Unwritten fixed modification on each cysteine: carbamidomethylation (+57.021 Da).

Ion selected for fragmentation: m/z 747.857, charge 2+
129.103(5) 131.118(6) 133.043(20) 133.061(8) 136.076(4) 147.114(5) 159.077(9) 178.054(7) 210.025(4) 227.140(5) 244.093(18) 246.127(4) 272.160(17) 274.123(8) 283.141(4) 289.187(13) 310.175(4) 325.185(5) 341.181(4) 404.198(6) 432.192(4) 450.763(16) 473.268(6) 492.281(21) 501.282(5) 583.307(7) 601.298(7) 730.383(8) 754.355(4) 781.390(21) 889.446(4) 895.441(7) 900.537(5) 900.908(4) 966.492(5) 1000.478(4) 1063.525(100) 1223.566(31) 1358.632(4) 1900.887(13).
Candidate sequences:
- SALCPANPTCIYK [99%]
Formula: C64H103N17O20S2; Calculated mass: 1493.7007 Da; Intensity explained: 58%; Backbone bonds with an ion: 7 of 12; Protein match: Nuclear cap-binding protein subunit 1 (NCBP1, Q09161); Protein positions: 474-486; Taxon: Homo sapiens; Specificity: one end was not made by the enzyme; Order not shown by the fragments: S1-A2, P5-A6, P8-I11
Marked peaks: y1-H2O 129.10; imm C(cam) 133.04; imm Y 136.08; y1 147.11; b2 159.08; internal LC-CO 246.13; b3 272.16; internal LC 274.12; internal PAN 283.14; y2 310.18; a4 404.20; b4 432.19; y6 781.39; y7 895.44; y9 1063.53; y10 1223.57

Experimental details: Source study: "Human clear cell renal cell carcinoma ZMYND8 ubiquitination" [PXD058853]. Species: Homo sapiens. The sample: strain: HEK293T; material: cell lysate immunoprecipitate; genotype: overexpression of tagged ZMYND8, ubiquitin and SPOP. The digestion used trypsin. Acquired on LTQ Orbitrap Elite. Fragment m/z values are singly charged equivalents where a charge could be assigned, and as recorded otherwise.